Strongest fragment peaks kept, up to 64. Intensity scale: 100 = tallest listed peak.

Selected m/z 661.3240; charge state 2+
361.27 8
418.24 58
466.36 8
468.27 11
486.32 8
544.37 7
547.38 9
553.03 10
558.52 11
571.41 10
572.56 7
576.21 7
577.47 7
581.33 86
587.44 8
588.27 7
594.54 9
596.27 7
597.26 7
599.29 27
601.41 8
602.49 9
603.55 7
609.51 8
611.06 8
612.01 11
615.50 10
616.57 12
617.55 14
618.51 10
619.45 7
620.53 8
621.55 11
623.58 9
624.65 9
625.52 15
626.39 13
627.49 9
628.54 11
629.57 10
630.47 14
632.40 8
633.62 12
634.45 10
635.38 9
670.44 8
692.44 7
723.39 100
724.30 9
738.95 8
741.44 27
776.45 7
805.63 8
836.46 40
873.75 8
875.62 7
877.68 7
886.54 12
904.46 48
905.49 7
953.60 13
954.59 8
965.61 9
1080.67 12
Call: not identified

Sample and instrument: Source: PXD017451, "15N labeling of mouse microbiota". The sample: organism: Mus musculus gut microbiota; material: stool; treatment: 15N-labelled diet; mixture: labelled sample plus unlabelled day 0 reference. Proteins were cut into peptides with trypsin. These are CID spectra acquired on LTQ Orbitrap Elite. Fragment masses are of low resolution, good to about 0.5 m/z.